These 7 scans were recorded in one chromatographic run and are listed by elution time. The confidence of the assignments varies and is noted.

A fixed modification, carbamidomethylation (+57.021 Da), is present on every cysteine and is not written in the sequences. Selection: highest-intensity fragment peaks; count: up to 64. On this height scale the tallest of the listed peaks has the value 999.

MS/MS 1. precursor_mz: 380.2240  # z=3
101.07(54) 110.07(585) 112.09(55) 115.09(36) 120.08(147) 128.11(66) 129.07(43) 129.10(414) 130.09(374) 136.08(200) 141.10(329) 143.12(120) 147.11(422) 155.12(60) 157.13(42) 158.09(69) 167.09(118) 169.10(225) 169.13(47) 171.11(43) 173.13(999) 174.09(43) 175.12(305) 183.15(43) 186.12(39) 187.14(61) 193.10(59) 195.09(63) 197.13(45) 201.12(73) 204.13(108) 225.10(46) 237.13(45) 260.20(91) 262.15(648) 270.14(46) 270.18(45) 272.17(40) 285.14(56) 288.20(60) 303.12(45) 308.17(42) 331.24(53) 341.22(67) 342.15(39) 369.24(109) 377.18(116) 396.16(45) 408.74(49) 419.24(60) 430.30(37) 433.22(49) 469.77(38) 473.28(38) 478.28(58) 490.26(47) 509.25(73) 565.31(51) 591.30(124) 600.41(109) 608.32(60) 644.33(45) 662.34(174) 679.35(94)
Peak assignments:
y1 147.11
y2 260.20
y3 331.24
y4 430.30
y6 600.41
y7^2+ 369.24
y9^2+ 469.77
b2 201.12
y1-H2O 129.10
y1-NH3 130.09
a2 173.13
internal GIV 270.18
internal HGI 308.17
internal NSHG 396.16
imm H 110.07
Peptide call: SLNSHGIVAIK (strong)
Neutral mass: 1137.650 Da

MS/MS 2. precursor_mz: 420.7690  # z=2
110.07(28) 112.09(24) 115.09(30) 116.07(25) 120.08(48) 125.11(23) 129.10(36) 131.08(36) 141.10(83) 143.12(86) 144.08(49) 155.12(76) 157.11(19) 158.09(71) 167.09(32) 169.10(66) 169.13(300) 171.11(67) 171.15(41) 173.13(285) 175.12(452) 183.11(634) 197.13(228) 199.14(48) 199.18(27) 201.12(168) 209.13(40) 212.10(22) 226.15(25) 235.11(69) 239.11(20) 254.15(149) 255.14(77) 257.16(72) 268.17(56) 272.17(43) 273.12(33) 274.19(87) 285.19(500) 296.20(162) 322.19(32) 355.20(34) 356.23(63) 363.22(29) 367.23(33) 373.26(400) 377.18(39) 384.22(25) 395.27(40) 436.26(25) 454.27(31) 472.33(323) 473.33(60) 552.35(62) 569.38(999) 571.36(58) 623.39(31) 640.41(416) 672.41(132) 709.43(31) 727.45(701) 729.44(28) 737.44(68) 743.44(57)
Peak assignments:
y1 175.12
y2 274.19
y3 373.26
y5 569.38
y5^2+ 285.19
y6 640.41
y7 727.45
b2 201.12
y1-H2O 157.11
y1-NH3 158.09
y2-NH3 257.16
y3-NH3 356.23
y5-NH3 552.35
y6-NH3 623.39
y7-H2O 709.43
b2-H2O 183.11
b3-H2O 254.15
a2 173.13
internal AP-CO 141.10
internal AP 169.10
internal PV-CO 169.13
internal VV-CO 171.15
internal PV 197.13
internal VV 199.14
internal APV 268.17
internal PVV 296.20
internal SAPV 355.20
internal APVV 367.23
internal PVVV 395.27
imm R-NH3 112.09
Peptide call: LSAPVVVR (strong)
Neutral mass: 839.523 Da

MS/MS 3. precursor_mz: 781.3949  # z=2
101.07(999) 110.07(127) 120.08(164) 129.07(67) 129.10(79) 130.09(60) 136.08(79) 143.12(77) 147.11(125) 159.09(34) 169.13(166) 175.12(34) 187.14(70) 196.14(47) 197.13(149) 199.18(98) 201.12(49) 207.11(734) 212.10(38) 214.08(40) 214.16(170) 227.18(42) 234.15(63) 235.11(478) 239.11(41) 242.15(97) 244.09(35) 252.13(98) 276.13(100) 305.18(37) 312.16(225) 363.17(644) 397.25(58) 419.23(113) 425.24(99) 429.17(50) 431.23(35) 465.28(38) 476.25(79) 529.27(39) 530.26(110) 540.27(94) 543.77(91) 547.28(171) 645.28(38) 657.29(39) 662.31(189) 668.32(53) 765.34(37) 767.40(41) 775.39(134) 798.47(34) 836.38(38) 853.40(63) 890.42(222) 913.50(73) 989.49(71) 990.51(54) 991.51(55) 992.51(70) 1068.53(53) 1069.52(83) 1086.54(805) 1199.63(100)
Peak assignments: none made
Peptide call: not identified
Neutral mass: 1560.775 Da

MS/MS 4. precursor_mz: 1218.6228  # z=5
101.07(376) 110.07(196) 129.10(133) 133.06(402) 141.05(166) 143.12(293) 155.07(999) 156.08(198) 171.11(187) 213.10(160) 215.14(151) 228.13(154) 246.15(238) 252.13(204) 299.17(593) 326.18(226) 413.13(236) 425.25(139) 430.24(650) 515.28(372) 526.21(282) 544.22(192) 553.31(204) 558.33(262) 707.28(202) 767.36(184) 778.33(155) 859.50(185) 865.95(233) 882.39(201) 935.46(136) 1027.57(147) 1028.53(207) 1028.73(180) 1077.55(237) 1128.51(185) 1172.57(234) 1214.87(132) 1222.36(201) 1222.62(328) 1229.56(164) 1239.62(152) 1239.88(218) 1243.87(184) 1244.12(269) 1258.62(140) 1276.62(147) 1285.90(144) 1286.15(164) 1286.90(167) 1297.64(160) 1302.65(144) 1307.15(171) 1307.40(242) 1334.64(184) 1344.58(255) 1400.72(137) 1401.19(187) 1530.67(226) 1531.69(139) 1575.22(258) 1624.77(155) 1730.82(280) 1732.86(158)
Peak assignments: none made
Peptide call: none found
Neutral mass: 6088.078 Da

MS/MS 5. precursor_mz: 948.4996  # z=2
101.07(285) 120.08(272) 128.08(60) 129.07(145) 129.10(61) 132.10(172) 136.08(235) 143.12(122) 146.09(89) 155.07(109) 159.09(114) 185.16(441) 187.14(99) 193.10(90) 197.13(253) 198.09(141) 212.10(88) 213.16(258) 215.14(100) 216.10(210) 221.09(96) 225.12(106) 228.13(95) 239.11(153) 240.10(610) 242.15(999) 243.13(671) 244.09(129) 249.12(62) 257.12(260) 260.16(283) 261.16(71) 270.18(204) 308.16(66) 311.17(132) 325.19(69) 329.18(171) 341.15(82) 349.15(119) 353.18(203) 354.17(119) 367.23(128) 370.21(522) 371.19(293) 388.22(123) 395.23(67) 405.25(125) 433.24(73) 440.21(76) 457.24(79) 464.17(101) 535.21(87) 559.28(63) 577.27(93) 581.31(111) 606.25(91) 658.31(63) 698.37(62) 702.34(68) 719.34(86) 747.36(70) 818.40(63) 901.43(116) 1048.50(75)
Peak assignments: none made
Peptide call: no confident match
Neutral mass: 1894.985 Da

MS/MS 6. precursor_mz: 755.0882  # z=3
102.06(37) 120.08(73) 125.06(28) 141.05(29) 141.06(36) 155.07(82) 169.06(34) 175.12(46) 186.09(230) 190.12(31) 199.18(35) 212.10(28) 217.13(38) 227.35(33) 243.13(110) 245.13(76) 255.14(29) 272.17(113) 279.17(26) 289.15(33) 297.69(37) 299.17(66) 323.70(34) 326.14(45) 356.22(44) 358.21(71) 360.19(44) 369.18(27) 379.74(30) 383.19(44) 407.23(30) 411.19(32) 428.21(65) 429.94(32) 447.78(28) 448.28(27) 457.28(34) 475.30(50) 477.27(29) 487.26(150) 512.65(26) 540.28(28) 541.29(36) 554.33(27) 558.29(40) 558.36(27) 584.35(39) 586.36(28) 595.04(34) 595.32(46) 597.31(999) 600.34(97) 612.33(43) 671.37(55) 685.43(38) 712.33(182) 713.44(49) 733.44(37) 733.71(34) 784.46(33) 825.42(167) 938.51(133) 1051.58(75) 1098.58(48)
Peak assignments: none made
Peptide call: no confident match
Neutral mass: 2262.243 Da

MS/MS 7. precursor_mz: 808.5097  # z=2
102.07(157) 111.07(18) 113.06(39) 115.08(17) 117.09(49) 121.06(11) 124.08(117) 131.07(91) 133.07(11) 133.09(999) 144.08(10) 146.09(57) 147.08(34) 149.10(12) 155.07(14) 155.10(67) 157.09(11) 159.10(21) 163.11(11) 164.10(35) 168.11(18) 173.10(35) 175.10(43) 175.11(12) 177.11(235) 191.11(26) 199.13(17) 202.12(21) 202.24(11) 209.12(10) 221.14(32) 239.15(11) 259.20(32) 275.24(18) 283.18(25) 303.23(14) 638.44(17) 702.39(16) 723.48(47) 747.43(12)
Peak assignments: none made
Peptide call: none found
Neutral mass: 1615.005 Da

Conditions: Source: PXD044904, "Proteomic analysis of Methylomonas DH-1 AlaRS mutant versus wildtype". The sample under study is from Methylomonas sp. Sample conditions: strain: DH-1; material: cells; medium: nitrate mineral salts medium with 20% methane. The proteins had been digested by trypsin. Acquisition: HCD on Q Exactive Plus.